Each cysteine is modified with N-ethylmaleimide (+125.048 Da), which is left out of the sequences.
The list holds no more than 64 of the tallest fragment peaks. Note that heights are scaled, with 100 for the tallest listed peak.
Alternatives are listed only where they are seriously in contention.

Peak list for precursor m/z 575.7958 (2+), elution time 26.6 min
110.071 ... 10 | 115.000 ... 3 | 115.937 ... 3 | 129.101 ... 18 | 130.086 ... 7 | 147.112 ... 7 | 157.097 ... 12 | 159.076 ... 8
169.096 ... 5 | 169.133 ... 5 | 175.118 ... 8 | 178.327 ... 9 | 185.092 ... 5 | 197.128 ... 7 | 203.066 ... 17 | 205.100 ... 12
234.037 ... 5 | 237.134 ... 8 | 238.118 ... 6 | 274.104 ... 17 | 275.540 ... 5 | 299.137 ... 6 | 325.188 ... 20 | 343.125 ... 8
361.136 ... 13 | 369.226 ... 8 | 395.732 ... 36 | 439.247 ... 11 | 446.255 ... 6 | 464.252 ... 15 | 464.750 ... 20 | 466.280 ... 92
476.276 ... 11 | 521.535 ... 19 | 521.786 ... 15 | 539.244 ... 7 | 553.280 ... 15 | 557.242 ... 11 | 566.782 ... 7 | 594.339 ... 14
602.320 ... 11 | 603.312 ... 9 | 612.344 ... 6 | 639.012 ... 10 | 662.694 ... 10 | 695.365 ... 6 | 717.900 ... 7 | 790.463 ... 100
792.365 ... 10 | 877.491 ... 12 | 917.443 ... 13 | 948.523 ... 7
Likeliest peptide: SDASPVQPPPR
ID confidence: 99%
PTMs: none
Calculated monoisotopic mass: 1149.5778 Da
Mass error: -0.7 ppm
Matched intensity: 58%
Bond coverage: 7 of 10
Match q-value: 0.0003
Species: Rhodotorula toruloides
Measured neutral mass: 1149.577 Da
Order not shown by the fragments: S1-D2, P5-V6
Assignments: 175.118 y1; 369.226 y3; 466.280 y4; 594.339 y5; 790.463 y7; 395.732 y7^2; 877.491 y8; 439.247 y8^2; 948.523 y9; 203.066 b2; 274.104 b3; 361.136 b4; 343.125 b4-H2O; 539.244 b6-H2O; 566.782 p-H2O^2; 157.097 int. SP-CO; 159.076 int. AS; 169.133 int. PV-CO; 185.092 int. SP; 197.128 int. PV; 325.188 int. PVQ

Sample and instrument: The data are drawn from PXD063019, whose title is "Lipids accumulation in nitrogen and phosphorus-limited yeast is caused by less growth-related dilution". Organisms in this study: Yarrowia lipolytica and Rhodotorula toruloides. Protease used: trypsin. Frag. method: HCD.